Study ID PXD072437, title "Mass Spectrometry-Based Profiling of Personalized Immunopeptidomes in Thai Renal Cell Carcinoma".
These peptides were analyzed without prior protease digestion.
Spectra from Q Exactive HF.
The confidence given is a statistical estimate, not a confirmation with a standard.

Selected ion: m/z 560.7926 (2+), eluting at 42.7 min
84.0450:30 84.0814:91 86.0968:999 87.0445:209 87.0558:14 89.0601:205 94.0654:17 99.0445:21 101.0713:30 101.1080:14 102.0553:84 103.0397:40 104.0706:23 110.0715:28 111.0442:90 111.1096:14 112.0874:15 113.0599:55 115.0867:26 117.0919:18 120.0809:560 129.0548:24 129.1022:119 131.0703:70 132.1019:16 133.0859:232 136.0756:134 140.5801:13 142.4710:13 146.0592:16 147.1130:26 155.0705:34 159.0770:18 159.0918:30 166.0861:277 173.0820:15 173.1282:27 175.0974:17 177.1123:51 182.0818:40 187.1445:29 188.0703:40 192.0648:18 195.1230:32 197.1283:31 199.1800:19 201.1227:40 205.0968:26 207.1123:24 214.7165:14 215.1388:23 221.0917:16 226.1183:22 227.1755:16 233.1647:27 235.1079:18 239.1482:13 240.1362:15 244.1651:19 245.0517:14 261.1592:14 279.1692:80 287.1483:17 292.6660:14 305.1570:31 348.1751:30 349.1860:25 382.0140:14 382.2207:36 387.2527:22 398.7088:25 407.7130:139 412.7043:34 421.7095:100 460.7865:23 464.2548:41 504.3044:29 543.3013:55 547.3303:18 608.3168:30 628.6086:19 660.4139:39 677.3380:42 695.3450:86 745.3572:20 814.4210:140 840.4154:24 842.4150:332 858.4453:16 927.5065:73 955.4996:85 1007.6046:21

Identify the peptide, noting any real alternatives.
PQRPESFLF (confidence 99%)

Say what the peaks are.
86.0968 [imm L/I], 120.0809 [imm F], 842.4150 [b7], 166.0861 [y1], 814.4210 [a7], 421.7095 [b7++], 695.3450 [b6], 955.4996 [b8], 102.0553 [imm E], 279.1692 [y2], 927.5065 [a8], 677.3380 [b6-H2O], 382.2207 [b3], 412.7043 [b7-H2O++], 608.3168 [b5], 84.0450 [imm E-H2O], 101.0713 [imm Q], 348.1751 [b6++], 207.1123 [SF-CO internal], 226.1183 [b2], 235.1079 [SF internal], 112.0874 [imm R-NH3], 240.1362 [b4++], 261.1592 [y2-H2O]

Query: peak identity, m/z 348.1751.
m/z: 348.1751 | Ion: b6++ | Description: the first 6 residues (PQRPES), charge 2+

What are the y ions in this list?
y1 and y2.

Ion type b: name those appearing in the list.
b2, b3, b4, b5, b6, b7 and b8.